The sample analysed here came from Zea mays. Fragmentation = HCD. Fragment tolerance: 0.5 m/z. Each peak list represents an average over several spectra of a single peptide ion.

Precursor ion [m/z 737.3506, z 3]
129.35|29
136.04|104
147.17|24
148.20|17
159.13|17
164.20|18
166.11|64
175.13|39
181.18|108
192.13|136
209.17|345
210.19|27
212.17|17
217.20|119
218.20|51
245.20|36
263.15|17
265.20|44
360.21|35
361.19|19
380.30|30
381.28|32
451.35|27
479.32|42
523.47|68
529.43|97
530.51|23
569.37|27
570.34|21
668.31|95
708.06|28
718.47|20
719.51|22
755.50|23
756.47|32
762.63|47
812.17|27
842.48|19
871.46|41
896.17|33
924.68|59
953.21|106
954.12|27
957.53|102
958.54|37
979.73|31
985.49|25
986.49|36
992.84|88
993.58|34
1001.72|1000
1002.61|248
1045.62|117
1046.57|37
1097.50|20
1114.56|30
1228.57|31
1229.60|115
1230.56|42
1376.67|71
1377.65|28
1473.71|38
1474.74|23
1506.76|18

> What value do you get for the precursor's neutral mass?
2209.030 Da, i.e. (m/z − 1.00728) × 3.

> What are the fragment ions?
175.13 -> y1; 529.43 -> y4; 265.20 -> y4 2+; 1045.62 -> y9; 523.47 -> y9 2+; 762.63 -> y13 2+; 812.17 -> y14 2+; 896.17 -> y16 2+; 924.68 -> y17 2+; 953.21 -> y18 2+; 1001.72 -> y19 2+; 668.31 -> y19 3+; 209.17 -> b2; 755.50 -> b15 2+; 992.84 -> y19-H2O 2+; 192.13 -> b2-NH3; 756.47 -> b9-H2O; 181.18 -> a2; 159.13 -> imm(W); 530.51 -> y4 isotope; 1046.57 -> y9 isotope

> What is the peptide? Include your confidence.
AHPGGPAVSEFDWGTGDTPRR, very strong